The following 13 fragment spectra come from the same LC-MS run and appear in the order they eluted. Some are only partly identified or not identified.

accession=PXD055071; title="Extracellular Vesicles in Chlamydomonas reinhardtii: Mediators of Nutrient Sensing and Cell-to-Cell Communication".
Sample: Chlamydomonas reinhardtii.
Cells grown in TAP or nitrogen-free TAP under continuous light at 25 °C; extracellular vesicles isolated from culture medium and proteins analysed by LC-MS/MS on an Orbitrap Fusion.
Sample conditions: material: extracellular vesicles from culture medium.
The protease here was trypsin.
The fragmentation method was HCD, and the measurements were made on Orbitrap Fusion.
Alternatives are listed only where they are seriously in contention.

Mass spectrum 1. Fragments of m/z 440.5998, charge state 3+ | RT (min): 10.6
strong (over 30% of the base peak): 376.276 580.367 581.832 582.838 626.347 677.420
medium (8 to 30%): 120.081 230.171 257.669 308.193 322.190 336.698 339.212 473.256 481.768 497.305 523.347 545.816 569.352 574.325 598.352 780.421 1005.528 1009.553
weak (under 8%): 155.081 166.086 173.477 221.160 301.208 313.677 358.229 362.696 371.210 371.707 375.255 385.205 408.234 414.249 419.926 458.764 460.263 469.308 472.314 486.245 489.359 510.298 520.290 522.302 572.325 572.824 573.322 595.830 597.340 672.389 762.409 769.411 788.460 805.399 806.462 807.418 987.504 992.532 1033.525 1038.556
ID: [+229.1629]-AGREPGFK[+229.1629] (0.99)
Mods: a TMT 6/10/11-plex tag on the N-terminus and a TMT 6/10/11-plex tag on K8
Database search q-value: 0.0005
Source protein: PPM-type phosphatase domain-containing protein (CHLRE_01g030200v5, A8HQG8)
Protein positions: 153-160
Annotated peaks:
  120.081 Imm-F
  230.171 whole tag
  257.669 b3++
  301.208 b1
  313.677 b4-NH3++
  322.190 b4++
  339.212 y4++
  358.229 b2
  376.276 y1
  497.305 b3-NH3
  510.298 y7++
  523.347 y2
  580.367 y3
  626.347 b4-NH3
  677.420 y4
  780.421 b6-NH3
  806.462 y5

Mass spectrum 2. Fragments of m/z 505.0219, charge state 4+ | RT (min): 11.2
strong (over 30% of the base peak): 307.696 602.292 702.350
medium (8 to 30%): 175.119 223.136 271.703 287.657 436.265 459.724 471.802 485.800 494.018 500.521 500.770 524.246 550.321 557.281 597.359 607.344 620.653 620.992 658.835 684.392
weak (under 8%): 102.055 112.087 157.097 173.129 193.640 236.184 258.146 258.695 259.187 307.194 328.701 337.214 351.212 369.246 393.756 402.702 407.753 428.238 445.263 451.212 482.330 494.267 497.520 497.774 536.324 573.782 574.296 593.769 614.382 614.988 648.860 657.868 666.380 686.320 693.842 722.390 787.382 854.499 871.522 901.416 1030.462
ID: [+229.1629]-RLDSIGVENTEENRR (0.99)
Mods: a TMT 6/10/11-plex tag on the N-terminus
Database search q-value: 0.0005
Source protein: Fructose-bisphosphate aldolase 1, chloroplastic (ALDCHL, Q42690)
Protein positions: 61-75
Annotated peaks:
  102.055 Imm-E
  112.087 Imm-R-NH3
  157.097 internal-GV
  175.119 y1
  193.640 b1++
  223.136 y3++
  258.146 internal-SIG
  287.657 y4++
  307.696 b3++
  351.212 b4++
  402.702 y6++
  407.753 b5++
  428.238 y3-NH3
  436.265 b6++
  445.263 y3
  451.212 y7-NH3++
  459.724 y7++
  482.330 b2-NH3
  485.800 b7++
  500.521 prec-H2O++++
  500.770 prec-NH3++++
  524.246 y8++
  550.321 b8++
  557.281 y4-NH3
  573.782 y9++
  597.359 b3-NH3
  602.292 y10++
  607.344 b9++
  614.382 b3
  614.988 b14+++
  648.860 b10-H2O++
  657.868 b10++
  658.835 y11++
  684.392 b4-NH3
  686.320 y5-NH3
  693.842 y12-NH3++
  702.350 y12++
  722.390 b11++
  854.499 b6-NH3
  871.522 b6
  901.416 y7-NH3
  1030.462 y8-NH3

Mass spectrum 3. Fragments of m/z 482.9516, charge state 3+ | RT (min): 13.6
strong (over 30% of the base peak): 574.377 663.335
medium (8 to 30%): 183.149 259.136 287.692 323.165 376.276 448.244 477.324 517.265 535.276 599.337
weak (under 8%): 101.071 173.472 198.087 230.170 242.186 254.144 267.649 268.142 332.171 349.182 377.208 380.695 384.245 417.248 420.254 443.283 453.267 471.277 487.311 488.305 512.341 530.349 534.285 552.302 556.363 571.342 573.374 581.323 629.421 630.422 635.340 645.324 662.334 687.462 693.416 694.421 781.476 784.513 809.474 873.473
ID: [+229.1629]-M[+15.9949]ASQPIPTK[+229.1629] (0.99)
Mods: a TMT 6/10/11-plex tag on the N-terminus, oxidation on M1 and a TMT 6/10/11-plex tag on K9
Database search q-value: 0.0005
Source protein: GTP-binding protein YPTC1 (YPTC1, Q39571)
Protein positions: 173-181
Annotated peaks:
  101.071 Imm-Q
  230.170 whole tag
  287.692 y3++
  376.276 y1
  377.208 b1
  384.245 y5-NH3++
  448.244 b2
  471.277 b3-CH4SO
  477.324 y2
  517.265 b3-H2O
  535.276 b3
  556.363 y3-H2O
  574.377 y3
  599.337 b4-CH4SO
  635.340 a4
  645.324 b4-H2O
  663.335 b4
  687.462 y4
  784.513 y5
  809.474 b6-CH4SO
  873.473 b6

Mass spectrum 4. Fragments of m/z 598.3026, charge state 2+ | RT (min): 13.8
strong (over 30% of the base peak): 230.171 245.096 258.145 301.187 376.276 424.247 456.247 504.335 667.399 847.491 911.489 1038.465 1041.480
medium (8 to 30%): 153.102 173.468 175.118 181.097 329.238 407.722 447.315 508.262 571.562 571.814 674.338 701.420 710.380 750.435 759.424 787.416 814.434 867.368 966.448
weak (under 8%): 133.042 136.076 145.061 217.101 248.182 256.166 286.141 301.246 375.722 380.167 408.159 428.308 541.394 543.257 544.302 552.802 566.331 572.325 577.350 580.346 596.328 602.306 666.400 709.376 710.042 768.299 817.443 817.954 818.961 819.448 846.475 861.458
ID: [+229.1629]-VVLC[+57.0215]C[+57.0215]C[+57.0215]R (0.90)
Mods: a TMT 6/10/11-plex tag on the N-terminus, carbamidomethylation on C4, carbamidomethylation on C5 and carbamidomethylation on C6
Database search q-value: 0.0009
Source protein: Clathrin adaptor alpha/beta/gamma-adaptin appendage Ig-like subdomain domain-containing protein (CHLRE_12g488850v5, A0A2K3D282)
Protein positions: 1116-1122
Annotated peaks:
  133.042 Imm-C(cam)
  175.118 y1
  230.171 whole tag
  301.246 a1
  329.238 b1
  428.308 b2
  541.394 b3
  701.420 b4
  768.299 y5
  861.458 b5
  867.368 y6

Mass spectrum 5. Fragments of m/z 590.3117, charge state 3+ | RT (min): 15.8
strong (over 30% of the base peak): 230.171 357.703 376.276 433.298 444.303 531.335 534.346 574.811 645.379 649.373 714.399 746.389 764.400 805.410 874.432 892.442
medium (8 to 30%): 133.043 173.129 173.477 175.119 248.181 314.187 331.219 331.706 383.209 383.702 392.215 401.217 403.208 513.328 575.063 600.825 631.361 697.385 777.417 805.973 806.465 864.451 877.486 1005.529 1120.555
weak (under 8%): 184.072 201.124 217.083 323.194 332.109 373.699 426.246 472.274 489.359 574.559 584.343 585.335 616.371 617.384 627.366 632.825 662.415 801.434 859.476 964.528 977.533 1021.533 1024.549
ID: [+229.1629]-TLSNC[+57.0215]SLDDTGK[+229.1629] (0.99)
Mods: a TMT 6/10/11-plex tag on the N-terminus, carbamidomethylation on C5 and a TMT 6/10/11-plex tag on K12
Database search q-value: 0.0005
Annotated peaks:
  133.043 Imm-C(cam)
  173.129 internal-LS-CO
  201.124 internal-LS
  217.083 internal-DT
  230.171 whole tag
  331.219 b1
  332.109 internal-DDT
  373.699 y5-H2O++
  376.276 y1
  433.298 y2
  444.303 b2
  513.328 b3-H2O
  531.335 b3
  534.346 y3
  617.384 a4
  627.366 b4-H2O
  631.361 y4-H2O
  645.379 b4
  649.373 y4
  746.389 y5-H2O
  764.400 y5
  777.417 a5
  805.410 b5
  859.476 y6-H2O
  864.451 a6
  874.432 b6-H2O
  877.486 y6
  892.442 b6
  977.533 a7
  1005.529 b7
  1120.555 b8

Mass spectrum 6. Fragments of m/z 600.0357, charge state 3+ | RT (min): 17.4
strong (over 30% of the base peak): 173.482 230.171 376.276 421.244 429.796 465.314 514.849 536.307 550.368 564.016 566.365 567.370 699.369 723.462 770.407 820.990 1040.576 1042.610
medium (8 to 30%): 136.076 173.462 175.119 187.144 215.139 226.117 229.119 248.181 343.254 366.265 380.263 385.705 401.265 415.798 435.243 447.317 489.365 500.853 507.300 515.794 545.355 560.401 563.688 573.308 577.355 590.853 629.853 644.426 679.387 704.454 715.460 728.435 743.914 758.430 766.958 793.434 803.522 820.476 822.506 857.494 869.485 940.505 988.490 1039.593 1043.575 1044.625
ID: [+229.1629]-K[+229.1629]TAVAVAYC[+57.0215]K[+229.1629] (0.99)
Mods: a TMT 6/10/11-plex tag on the N-terminus, a TMT 6/10/11-plex tag on K1, carbamidomethylation on C9 and a TMT 6/10/11-plex tag on K10
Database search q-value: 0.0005
Source protein: Small ribosomal subunit protein uS9c (CHLRE_13g573351v5, A8HSU7)
Protein positions: 13-22
Annotated peaks:
  136.076 Imm-Y
  230.171 whole tag
  376.276 y1
  380.263 b3++
  385.705 y4++
  429.796 b4++
  435.243 y5++
  465.314 b5++
  514.849 b6++
  536.307 y2
  550.368 b7++
  699.369 y3
  770.407 y4
  869.485 y5
  940.505 y6
  1039.593 y7

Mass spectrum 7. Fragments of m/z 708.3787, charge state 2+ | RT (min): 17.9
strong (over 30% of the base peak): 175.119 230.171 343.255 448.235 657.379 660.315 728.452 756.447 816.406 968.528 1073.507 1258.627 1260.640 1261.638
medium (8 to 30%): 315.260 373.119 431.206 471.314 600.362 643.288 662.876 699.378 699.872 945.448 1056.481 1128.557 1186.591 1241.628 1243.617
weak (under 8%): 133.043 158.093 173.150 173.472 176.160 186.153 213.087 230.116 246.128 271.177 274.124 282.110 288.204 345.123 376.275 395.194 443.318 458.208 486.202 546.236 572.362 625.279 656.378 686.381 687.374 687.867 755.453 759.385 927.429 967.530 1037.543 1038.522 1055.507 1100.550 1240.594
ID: [+229.1629]-LQEGVPDC[+57.0215]IR (0.99)
Mods: a TMT 6/10/11-plex tag on the N-terminus and carbamidomethylation on C8
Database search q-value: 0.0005
Annotated peaks:
  133.043 Imm-C(cam)
  158.093 y1-NH3
  175.119 y1
  213.087 internal-PD
  230.171 whole tag
  246.128 internal-C[+57.0215]I-CO
  271.177 y2-NH3
  274.124 internal-C[+57.0215]I
  288.204 y2
  315.260 a1
  343.255 b1
  373.119 internal-PDC[+57.0215]
  431.206 y3-NH3
  443.318 a2
  448.235 y3
  471.314 b2
  486.202 internal-PDC[+57.0215]I
  546.236 y4-NH3
  572.362 a3
  600.362 b3
  643.288 y5-NH3
  657.379 b4
  660.315 y5
  699.378 prec-H2O++
  699.872 prec-NH3++
  728.452 a5
  756.447 b5
  759.385 y6
  816.406 y7
  927.429 y8-H2O
  945.448 y8
  968.528 b7
  1056.481 y9-NH3
  1073.507 y9
  1128.557 b8

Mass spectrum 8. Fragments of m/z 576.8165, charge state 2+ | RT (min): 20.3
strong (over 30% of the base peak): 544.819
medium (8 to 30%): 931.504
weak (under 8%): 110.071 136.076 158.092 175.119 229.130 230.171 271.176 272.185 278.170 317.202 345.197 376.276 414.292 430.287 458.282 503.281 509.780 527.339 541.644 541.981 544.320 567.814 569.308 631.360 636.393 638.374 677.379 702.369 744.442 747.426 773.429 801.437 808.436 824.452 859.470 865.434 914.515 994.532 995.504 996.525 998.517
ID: [+229.1629]-DLPM[+15.9949]YLR (0.99)
Mods: a TMT 6/10/11-plex tag on the N-terminus and oxidation on M4
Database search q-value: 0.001
Source protein: Hydroxyproline-rich cell wall protein (CHLRE_17g714800v5, A0A2K3CPW4)
Protein positions: 156-162
Annotated peaks:
  136.076 Imm-Y
  158.092 y1-NH3
  175.119 y1
  230.171 whole tag
  271.176 y2-NH3
  317.202 a1
  345.197 b1
  430.287 a2
  458.282 b2
  527.339 a3
  544.819 prec-CH4SO++
  567.814 prec-H2O++
  631.360 y5-CH4SO
  638.374 b4-CH4SO
  702.369 b4
  744.442 y6-CH4SO
  801.437 b5-CH4SO
  808.436 y6
  865.434 b5
  914.515 b6-CH4SO

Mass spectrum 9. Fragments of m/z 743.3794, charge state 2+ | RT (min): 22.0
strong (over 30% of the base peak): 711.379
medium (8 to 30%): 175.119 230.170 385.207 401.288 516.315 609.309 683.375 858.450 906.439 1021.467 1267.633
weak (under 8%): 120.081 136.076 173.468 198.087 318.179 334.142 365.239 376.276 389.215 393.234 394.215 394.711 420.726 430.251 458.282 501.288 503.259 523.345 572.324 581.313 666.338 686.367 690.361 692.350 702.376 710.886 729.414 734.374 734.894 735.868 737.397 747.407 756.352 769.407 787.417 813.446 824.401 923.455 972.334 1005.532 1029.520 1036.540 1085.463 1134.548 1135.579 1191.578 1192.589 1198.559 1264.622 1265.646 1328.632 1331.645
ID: [+229.1629]-YTDM[+15.9949]VDDLIR (0.90)
Mods: a TMT 6/10/11-plex tag on the N-terminus and oxidation on M4
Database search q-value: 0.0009
Source protein: BRO1 domain-containing protein (CHLRE_01g004350v5, A0A2K3E4X9)
Protein positions: 375-384
Annotated peaks:
  136.076 Imm-Y
  175.119 y1
  230.170 whole tag
  365.239 a1
  393.234 b1
  401.288 y3
  516.315 y4
  581.313 a3
  609.309 b3
  692.350 b4-CH4SO
  711.379 prec-CH4SO++
  734.374 prec-H2O++
  756.352 b4
  813.446 y7-CH4SO
  906.439 b6-CH4SO
  1021.467 b7-CH4SO
  1029.520 y9-CH4SO
  1085.463 b7
  1134.548 b8-CH4SO
  1198.559 b8

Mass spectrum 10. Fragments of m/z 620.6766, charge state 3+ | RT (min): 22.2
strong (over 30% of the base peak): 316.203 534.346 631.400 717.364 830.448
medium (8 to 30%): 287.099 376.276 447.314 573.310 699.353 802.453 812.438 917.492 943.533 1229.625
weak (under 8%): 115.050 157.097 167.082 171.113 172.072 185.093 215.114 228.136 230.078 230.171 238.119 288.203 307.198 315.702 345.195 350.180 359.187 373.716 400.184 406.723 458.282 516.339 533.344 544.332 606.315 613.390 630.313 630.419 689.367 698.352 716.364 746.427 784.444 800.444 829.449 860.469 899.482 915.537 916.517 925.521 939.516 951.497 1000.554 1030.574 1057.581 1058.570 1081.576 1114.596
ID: [+229.1629]-DLDGSLIGGGDPSAK[+229.1629] (0.99)
Mods: a TMT 6/10/11-plex tag on the N-terminus and a TMT 6/10/11-plex tag on K15
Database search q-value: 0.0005
Source protein: Fibrocystin-L (CHLRE_07g340450v5, A0A2K3DKH4)
Protein positions: 3859-3873
Annotated peaks:
  115.050 internal-GG
  157.097 internal-PS-CO
  167.082 internal-PS-H2O
  171.113 internal-IG
  172.072 internal-GGG
  185.093 internal-PS
  228.136 internal-IGG
  230.078 internal-GGD
  230.171 whole tag
  287.099 internal-GGGD
  307.198 y4-H2O++
  316.203 y4++
  345.195 b1
  373.716 y5++
  376.276 y1
  447.314 y2
  458.282 b2
  516.339 y3-H2O
  534.346 y3
  573.310 b3
  613.390 y4-H2O
  631.400 y4
  689.367 a5
  699.353 b5-H2O
  717.364 b5
  746.427 y5
  802.453 a6
  812.438 b6-H2O
  830.448 b6
  860.469 y7
  899.482 y8-H2O
  915.537 a7
  917.492 y8
  925.521 b7-H2O
  943.533 b7
  1000.554 b8
  1030.574 y9
  1057.581 b9
  1114.596 b10
  1229.625 b11

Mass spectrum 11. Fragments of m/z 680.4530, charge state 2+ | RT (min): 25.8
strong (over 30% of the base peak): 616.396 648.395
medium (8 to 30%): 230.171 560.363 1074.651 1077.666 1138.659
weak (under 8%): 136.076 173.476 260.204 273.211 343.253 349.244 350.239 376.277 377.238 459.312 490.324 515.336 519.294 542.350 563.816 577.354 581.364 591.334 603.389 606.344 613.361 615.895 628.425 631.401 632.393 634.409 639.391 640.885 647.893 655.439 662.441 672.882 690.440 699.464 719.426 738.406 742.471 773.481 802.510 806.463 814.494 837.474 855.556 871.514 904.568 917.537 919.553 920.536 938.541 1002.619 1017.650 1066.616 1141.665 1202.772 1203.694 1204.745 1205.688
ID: [+229.1629]-LITVNTIK[+229.1629] (0.65); else [+229.1629]-LLMQRLK[+229.1629] (0.20)
Annotated peaks under the best match:
  230.171 whole tag
  343.253 b1
  376.277 y1
  904.568 y6
  1017.650 y7

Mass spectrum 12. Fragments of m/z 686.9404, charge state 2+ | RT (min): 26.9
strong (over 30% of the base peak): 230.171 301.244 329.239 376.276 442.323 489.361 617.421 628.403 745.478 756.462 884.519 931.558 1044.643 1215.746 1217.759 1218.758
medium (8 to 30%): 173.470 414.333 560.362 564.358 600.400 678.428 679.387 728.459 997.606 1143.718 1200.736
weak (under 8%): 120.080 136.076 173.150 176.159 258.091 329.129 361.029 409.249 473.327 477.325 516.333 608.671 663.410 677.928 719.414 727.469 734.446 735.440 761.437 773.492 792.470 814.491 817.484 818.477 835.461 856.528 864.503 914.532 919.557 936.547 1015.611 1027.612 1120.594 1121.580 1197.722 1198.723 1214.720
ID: [+229.1629]-VIWQQIK[+229.1629] (0.99)
Mods: a TMT 6/10/11-plex tag on the N-terminus and a TMT 6/10/11-plex tag on K7
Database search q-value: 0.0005
Source protein: Isocitrate dehydrogenase [NADP] (CHLRE_04g214500v5, A0A2K3DTT8)
Protein positions: 52-58
Annotated peaks:
  230.171 whole tag
  301.244 a1
  329.239 b1
  376.276 y1
  414.333 a2
  442.323 b2
  489.361 y2
  617.421 y3
  628.403 b3
  678.428 prec-NH3++
  727.469 y4-H2O
  728.459 y4-NH3
  745.478 y4
  756.462 b4
  856.528 a5
  884.519 b5
  914.532 y5-NH3
  931.558 y5
  997.606 b6
  1027.612 y6-NH3
  1044.643 y6

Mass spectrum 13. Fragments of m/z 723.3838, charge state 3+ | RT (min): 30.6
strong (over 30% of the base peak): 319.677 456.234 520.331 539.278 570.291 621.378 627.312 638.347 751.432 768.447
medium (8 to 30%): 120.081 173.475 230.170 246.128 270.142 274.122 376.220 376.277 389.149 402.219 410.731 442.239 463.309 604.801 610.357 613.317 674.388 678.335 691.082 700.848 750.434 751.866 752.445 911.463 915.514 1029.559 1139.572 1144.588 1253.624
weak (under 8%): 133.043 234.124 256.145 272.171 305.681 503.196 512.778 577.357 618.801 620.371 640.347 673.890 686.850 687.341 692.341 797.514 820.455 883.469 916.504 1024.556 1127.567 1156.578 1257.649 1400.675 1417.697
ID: [+229.1629]-GDHVIC[+57.0215]LDNFFTGSK[+229.1629] (0.90)
Mods: a TMT 6/10/11-plex tag on the N-terminus, carbamidomethylation on C6 and a TMT 6/10/11-plex tag on K15
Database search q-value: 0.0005
Source protein: UDP-glucuronate decarboxylase (CHLRE_03g169400v5, A8IEW6)
Protein positions: 42-56
Annotated peaks:
  120.081 Imm-F
  133.043 Imm-C(cam)
  230.170 whole tag
  246.128 internal-IC[+57.0215]-CO
  270.142 b3++
  274.122 internal-IC[+57.0215]
  319.677 b4++
  376.220 b5++
  376.277 y1
  389.149 internal-C[+57.0215]LD
  402.219 b2
  456.234 b6++
  463.309 y2
  503.196 internal-C[+57.0215]LDN
  512.778 b7++
  520.331 y3
  539.278 b3
  570.291 b8++
  610.357 a4
  618.801 b9-NH3++
  621.378 y4
  627.312 b9++
  638.347 b4
  700.848 b10++
  750.434 y5-H2O
  751.432 b5
  768.447 y5
  883.469 a6
  911.463 b6
  915.514 y6
  1024.556 b7
  1029.559 y7
  1127.567 y8-NH3
  1139.572 b8
  1144.588 y8
  1253.624 b9
  1400.675 b10
  1417.697 y10